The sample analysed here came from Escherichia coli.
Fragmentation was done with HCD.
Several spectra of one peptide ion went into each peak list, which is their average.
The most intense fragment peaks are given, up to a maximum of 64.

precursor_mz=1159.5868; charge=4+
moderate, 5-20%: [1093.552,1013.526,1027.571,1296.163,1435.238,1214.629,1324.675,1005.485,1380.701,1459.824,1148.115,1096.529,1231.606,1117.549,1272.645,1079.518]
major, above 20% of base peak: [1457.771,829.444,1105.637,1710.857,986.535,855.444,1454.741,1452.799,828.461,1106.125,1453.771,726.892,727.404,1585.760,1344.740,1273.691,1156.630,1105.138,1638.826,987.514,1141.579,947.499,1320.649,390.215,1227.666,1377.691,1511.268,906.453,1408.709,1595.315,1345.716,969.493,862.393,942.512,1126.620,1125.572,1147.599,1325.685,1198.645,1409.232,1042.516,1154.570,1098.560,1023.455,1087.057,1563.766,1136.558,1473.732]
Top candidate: FVKPLDEALILEM[Oxidation]AASHEALVTVEENAIMGGAGSGVNEVLMAHR
Conf.: low
Alternatives: none found
Peaks accounted for:
| m/z | ion |
|---|---|
| 829.444 | b7 |
| 855.444 | y7 |
| 969.493 | y8 |
| 1013.526 | b9 |
| 1125.572 | y10 |
| 1126.620 | b10 |
| 1147.599 | b21²⁺ |
| 1148.115 | b21²⁺ 13C |
| 1377.691 | y27²⁺ |
| 1380.701 | y14-NH3 |
| 1454.741 | y15 |
| 1585.760 | y16 |